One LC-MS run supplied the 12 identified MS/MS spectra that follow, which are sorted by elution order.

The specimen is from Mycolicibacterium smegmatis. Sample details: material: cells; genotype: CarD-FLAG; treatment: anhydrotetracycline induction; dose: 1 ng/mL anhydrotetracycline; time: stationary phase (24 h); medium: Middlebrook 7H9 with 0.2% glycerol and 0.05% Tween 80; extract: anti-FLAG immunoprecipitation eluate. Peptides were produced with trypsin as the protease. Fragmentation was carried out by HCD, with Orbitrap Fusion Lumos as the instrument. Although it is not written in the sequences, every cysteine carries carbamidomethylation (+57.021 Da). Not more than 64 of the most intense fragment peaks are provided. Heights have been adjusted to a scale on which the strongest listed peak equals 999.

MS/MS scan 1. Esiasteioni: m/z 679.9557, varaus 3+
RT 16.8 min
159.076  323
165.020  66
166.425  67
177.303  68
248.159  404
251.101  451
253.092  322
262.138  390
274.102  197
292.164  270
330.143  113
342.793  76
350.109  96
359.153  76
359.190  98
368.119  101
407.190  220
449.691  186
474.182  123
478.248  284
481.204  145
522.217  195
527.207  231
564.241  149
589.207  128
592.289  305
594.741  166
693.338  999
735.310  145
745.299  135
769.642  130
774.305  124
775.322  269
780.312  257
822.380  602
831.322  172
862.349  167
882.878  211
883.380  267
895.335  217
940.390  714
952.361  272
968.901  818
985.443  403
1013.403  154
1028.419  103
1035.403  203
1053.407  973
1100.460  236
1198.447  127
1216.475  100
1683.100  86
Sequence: TGDTDREYDYETNTETK
Reliability: 99%
Modified residues: none
Elemental formula: C83H124N22O38
Theoretical neutral mass: 2036.8447 Da
Precursor mass error: +0.3 ppm
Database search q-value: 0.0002
Residues whose order the peaks leave open: T4-E7, T16-K17
Ions assigned: 248.159 [y2]; 478.248 [y4]; 592.289 [y5]; 693.338 [y6]; 822.380 [y7]; 985.443 [y8]; 1100.460 [y9]; 882.878 [y14++]; 940.390 [y15++]; 968.901 [y16++]; 159.076 [b2]; 274.102 [b3]; 775.322 [b7]; 1053.407 [b9]; 527.207 [b9++]; 1216.475 [b10]; 831.322 [b14++]; 359.190 [y3-H2O]; 1035.403 [b9-H2O]; 564.241 [DREY internal]; 883.380 [y14++ isotope]

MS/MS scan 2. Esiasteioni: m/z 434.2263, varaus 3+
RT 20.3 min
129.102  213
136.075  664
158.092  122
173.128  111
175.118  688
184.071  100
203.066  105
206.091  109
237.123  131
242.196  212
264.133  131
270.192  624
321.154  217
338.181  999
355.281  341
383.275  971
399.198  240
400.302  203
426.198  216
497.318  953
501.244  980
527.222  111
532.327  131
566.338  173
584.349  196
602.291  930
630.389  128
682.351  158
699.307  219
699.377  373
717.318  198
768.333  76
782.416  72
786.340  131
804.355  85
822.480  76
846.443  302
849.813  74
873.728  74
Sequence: RILNSDTYYR
Reliability: 99%
Modified residues: none
Elemental formula: C57H89N17O18
Theoretical neutral mass: 1299.6571 Da
Precursor mass error: -0.1 ppm
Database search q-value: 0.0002
Residues whose order the peaks leave open: R1-I2
Ions assigned: 175.118 [y1]; 338.181 [y2]; 501.244 [y3]; 602.291 [y4]; 717.318 [y5]; 804.355 [y6]; 270.192 [b2]; 383.275 [b3]; 497.318 [b4]; 584.349 [b5]; 699.377 [b6]; 158.092 [y1-NH3]; 321.154 [y2-NH3]; 699.307 [y5-H2O]; 786.340 [y6-H2O]; 566.338 [b5-H2O]; 682.351 [b6-NH3]; 782.416 [b7-H2O]; 242.196 [a2]; 355.281 [a3]; 203.066 [SD internal]; 136.075 [imm Y]

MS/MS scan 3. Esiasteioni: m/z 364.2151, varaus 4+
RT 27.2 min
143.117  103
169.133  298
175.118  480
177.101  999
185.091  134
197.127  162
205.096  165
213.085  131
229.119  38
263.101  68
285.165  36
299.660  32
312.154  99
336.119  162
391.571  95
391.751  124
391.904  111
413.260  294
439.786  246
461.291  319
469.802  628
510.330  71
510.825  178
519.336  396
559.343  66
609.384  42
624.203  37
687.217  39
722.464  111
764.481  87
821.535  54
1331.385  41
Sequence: GFDPVLGARPLRR
Reliability: 90%
Modified residues: none
Elemental formula: C65H108N22O16
Theoretical neutral mass: 1452.8314 Da
Precursor mass error: -0.0 ppm
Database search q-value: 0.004
Residues whose order the peaks leave open: G1-F2, D3-P4, G7-R12
Ions assigned: 175.118 [y1]; 413.260 [y7++]; 469.802 [y8++]; 519.336 [y9++]; 205.096 [b2]; 461.291 [y8-NH3++]; 510.825 [y9-NH3++]; 559.343 [y10-NH3++]; 177.101 [a2]; 169.133 [PV-CO internal]; 185.091 [DP-CO internal]; 197.127 [PV internal]; 213.085 [DP internal]; 263.101 [FD internal]; 285.165 [GAR internal]; 312.154 [DPV internal]

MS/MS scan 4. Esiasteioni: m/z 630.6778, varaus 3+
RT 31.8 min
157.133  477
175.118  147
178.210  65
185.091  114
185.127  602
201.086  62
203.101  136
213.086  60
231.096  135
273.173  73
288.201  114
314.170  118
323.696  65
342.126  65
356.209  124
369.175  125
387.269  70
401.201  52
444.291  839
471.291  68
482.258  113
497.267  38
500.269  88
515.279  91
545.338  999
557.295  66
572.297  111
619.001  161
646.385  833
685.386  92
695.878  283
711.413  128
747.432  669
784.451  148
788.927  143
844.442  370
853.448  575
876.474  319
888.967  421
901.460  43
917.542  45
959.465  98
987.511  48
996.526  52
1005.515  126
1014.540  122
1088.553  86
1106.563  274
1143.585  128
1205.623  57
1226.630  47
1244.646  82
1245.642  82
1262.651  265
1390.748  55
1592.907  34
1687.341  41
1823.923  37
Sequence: IAESVKGVTEETTTGVLR
Reliability: 99%
Modified residues: none
Elemental formula: C80H140N22O30
Theoretical neutral mass: 1889.0106 Da
Precursor mass error: +0.5 ppm
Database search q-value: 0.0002
Residues whose order the peaks leave open: none
Ions assigned: 175.118 [y1]; 288.201 [y2]; 387.269 [y3]; 444.291 [y4]; 545.338 [y5]; 273.173 [y5++]; 646.385 [y6]; 323.696 [y6++]; 747.432 [y7]; 876.474 [y8]; 1005.515 [y9]; 1106.563 [y10]; 1205.623 [y11]; 1262.651 [y12]; 1390.748 [y13]; 695.878 [y13++]; 788.927 [y15++]; 853.448 [y16++]; 888.967 [y17++]; 185.127 [b2]; 314.170 [b3]; 401.201 [b4]; 500.269 [b5]; 685.386 [b7]; 784.451 [b8]; 1014.540 [b10]; 1143.585 [b11]; 572.297 [b11++]; 987.511 [y9-H2O]; 1088.553 [y10-H2O]; 844.442 [y16-H2O++]; 482.258 [b5-H2O]; 996.526 [b10-H2O]; 1226.630 [b12-H2O]; 157.133 [a2]; 185.091 [TT-H2O internal]; 201.086 [AE internal]; 203.101 [TT internal]; 213.086 [TE-H2O internal]; 231.096 [TE internal]

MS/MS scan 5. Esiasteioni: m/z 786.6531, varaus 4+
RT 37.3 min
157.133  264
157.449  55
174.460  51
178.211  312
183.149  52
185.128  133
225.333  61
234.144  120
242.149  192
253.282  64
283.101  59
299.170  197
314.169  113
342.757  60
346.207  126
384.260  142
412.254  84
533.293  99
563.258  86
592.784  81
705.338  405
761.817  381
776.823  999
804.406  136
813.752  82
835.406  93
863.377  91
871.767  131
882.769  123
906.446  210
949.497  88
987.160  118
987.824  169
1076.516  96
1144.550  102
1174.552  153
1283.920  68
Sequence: AIELAGLKPTDIDHVNAHATGTNVGDVAESK
Reliability: 90%
Modified residues: none
Elemental formula: C134H219N39O48
Theoretical neutral mass: 3142.5895 Da
Precursor mass error: -2.0 ppm
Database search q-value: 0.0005
Residues whose order the peaks leave open: A1-I2, G6-K8, P9-H14, V15-T20, G21-N23, G25-D26, V27-E29, S30-K31
Ions assigned: 234.144 [y2]; 533.293 [y5]; 705.338 [y7]; 804.406 [y8]; 1076.516 [y11]; 835.406 [y17++]; 1174.552 [y23++]; 882.769 [y26+++]; 906.446 [y27+++]; 987.160 [y29+++]; 185.128 [b2]; 314.169 [b3]; 813.752 [b24+++]; 157.133 [a2]; 242.149 [LAG internal]

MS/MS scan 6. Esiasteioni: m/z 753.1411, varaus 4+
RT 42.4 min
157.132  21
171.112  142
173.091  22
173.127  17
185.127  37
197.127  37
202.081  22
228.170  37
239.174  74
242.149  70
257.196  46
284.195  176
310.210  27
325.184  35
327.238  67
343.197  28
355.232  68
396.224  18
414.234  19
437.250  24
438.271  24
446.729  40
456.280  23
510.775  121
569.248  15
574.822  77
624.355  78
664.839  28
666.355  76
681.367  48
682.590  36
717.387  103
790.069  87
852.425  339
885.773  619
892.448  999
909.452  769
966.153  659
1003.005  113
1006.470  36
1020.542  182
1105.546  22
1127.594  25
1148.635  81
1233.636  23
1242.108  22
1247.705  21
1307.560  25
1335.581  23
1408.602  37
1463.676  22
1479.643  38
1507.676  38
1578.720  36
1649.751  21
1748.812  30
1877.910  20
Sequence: IGLATADDIRNWSYGEVKKPETINYR
Reliability: 99%
Modified residues: none
Elemental formula: C134H209N37O42
Theoretical neutral mass: 3008.5356 Da
Precursor mass error: -0.1 ppm
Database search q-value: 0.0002
Residues whose order the peaks leave open: D8-Y14, G15-E16, P20-E21, T22-R26
Ions assigned: 666.355 [y5]; 892.448 [y7]; 446.729 [y7++]; 1020.542 [y8]; 510.775 [y8++]; 1148.635 [y9]; 574.822 [y9++]; 1247.705 [y10]; 624.355 [y10++]; 717.387 [y12++]; 790.069 [y19+++]; 1242.108 [y20++]; 885.773 [y22+++]; 909.452 [y23+++]; 966.153 [y25+++]; 171.112 [b2]; 284.195 [b3]; 355.232 [b4]; 456.280 [b5]; 438.271 [b5-H2O]; 327.238 [a4]; 157.132 [LA-CO internal]; 173.091 [AT internal]; 185.127 [LA internal]; 228.170 [VK internal]; 242.149 [GLA internal]; 257.196 [KK internal]; 343.197 [GLAT internal]; 414.234 [GEVK internal]

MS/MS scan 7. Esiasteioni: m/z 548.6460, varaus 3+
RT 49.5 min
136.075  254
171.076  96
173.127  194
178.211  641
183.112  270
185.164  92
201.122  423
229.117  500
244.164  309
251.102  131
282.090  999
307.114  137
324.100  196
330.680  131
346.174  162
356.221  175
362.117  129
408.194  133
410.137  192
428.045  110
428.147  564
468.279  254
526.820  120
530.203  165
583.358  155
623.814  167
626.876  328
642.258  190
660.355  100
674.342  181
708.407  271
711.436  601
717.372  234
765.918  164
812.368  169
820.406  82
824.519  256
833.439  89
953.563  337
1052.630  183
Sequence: LDYSLVELPEKLPK
Reliability: 99%
Modified residues: none
Elemental formula: C77H126N16O23
Theoretical neutral mass: 1642.9182 Da
Precursor mass error: -1.2 ppm
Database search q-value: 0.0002
Residues whose order the peaks leave open: P9-L12, P13-K14
Ions assigned: 244.164 [y2]; 711.436 [y6]; 356.221 [y6++]; 824.519 [y7]; 953.563 [y8]; 1052.630 [y9]; 526.820 [y9++]; 583.358 [y10++]; 626.876 [y11++]; 708.407 [y12++]; 765.918 [y13++]; 229.117 [b2]; 820.406 [b7]; 468.279 [y8-H2O++]; 201.122 [a2]; 251.102 [YS internal]; 136.075 [imm Y]

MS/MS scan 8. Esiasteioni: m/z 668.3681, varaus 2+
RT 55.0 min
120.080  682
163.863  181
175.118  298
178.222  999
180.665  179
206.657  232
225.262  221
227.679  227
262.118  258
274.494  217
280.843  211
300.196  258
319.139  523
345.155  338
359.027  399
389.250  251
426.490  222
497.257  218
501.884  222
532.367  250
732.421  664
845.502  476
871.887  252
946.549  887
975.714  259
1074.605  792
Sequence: FNGATLETLLTR
Reliability: 99%
Modified residues: none
Elemental formula: C59H98N16O19
Theoretical neutral mass: 1334.7194 Da
Precursor mass error: +1.7 ppm
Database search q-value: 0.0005
Residues whose order the peaks leave open: F1-N2, E7-L9, L10-T11
Ions assigned: 175.118 [y1]; 389.250 [y3]; 732.421 [y6]; 845.502 [y7]; 946.549 [y8]; 1074.605 [y10]; 262.118 [b2]; 319.139 [b3]; 120.080 [imm F]

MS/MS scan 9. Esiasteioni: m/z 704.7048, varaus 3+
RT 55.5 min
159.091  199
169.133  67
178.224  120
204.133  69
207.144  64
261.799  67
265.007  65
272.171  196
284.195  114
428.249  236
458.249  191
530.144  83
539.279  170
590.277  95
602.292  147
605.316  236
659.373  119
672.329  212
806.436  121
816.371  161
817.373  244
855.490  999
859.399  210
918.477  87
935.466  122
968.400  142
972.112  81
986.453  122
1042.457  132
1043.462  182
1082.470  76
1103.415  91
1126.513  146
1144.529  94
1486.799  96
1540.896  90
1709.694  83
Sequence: GLLCTGDPTAGTIPVENVIGK
Reliability: 90%
Modified residues: only the fixed ones
Elemental formula: C91H154N24O31S
Theoretical neutral mass: 2111.0933 Da
Precursor mass error: -0.3 ppm
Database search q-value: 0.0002
Residues whose order the peaks leave open: G1-L3, C4-G6, D7-A10, P14-V15, E16-I19, G20-K21
Ions assigned: 204.133 [y2]; 659.373 [y6]; 855.490 [y8]; 428.249 [y8++]; 284.195 [b3]; 602.292 [b6]; 986.453 [b10]; 1043.462 [b11]; 1144.529 [b12]; 1126.513 [b12-H2O]; 539.279 [PVENV internal]

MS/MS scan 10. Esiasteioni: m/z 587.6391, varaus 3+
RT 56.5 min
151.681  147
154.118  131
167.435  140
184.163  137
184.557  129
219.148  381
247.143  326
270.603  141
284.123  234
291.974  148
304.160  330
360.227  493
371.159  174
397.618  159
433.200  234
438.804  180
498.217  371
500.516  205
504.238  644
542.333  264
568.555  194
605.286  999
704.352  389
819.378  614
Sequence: VFLLSPADVDVTAEER
Reliability: 99%
Modified residues: none
Elemental formula: C78H125N19O27
Theoretical neutral mass: 1759.8992 Da
Precursor mass error: -2.1 ppm
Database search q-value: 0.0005
Residues whose order the peaks leave open: V1-F2, L4-V9, E15-R16
Ions assigned: 304.160 [y2]; 433.200 [y3]; 504.238 [y4]; 605.286 [y5]; 704.352 [y6]; 819.378 [y7]; 247.143 [b2]; 360.227 [b3]; 542.333 [b5-H2O]; 219.148 [a2]; 284.123 [PAD internal]; 498.217 [PADVD internal]

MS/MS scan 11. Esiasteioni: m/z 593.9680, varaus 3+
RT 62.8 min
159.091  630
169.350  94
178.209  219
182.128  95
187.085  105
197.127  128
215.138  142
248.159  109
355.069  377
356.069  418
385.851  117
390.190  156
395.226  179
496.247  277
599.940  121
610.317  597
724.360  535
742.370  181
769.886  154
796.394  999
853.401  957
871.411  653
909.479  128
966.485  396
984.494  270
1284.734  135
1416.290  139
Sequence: ELDRLDEIWNTFTK
Reliability: 90%
Modified residues: none
Elemental formula: C80H122N20O26
Theoretical neutral mass: 1778.8839 Da
Precursor mass error: -1.0 ppm
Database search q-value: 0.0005
Residues whose order the peaks leave open: E1-D6, N10-T11, T13-K14
Ions assigned: 248.159 [y2]; 395.226 [y3]; 610.317 [y5]; 796.394 [y6]; 909.479 [y7]; 742.370 [b6]; 871.411 [b7]; 984.494 [b8]; 390.190 [y6-NH3++]; 496.247 [b4-H2O]; 724.360 [b6-H2O]; 853.401 [b7-H2O]; 966.485 [b8-H2O]; 215.138 [a2]; 159.091 [imm W]

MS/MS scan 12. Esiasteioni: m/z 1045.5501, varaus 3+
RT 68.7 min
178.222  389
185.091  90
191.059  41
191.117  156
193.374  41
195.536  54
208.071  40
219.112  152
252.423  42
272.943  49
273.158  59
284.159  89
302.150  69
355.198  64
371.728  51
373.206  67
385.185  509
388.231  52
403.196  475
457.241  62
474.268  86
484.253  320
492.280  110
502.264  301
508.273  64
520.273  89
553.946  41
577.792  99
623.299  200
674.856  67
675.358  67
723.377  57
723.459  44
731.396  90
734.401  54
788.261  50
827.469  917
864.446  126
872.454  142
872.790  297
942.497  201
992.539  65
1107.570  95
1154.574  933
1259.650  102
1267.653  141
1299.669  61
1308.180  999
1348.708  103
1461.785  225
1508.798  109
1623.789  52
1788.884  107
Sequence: AFTTVPPELADQLKDLQIPDDPASAIAAAR
Reliability: 90%
Modified residues: none
Elemental formula: C139H224N36O46
Theoretical neutral mass: 3133.6295 Da
Precursor mass error: -0.3 ppm
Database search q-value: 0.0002
Residues whose order the peaks leave open: A1-F2, T3-V5, P7-D15, L16-Q17, P19-D20, P22-I26, A27-R30
Ions assigned: 388.231 [y4]; 827.469 [y9]; 942.497 [y10]; 1154.574 [y12]; 577.792 [y12++]; 1267.653 [y13]; 1508.798 [y15]; 1259.650 [y24++]; 1308.180 [y25++]; 219.112 [b2]; 520.273 [b5]; 1299.669 [y25-NH3++]; 1348.708 [y26-H2O++]; 302.150 [b3-H2O]; 403.196 [b4-H2O]; 502.264 [b5-H2O]; 191.117 [a2]; 492.280 [a5]; 508.273 [PPELA internal]; 623.299 [PPELAD internal]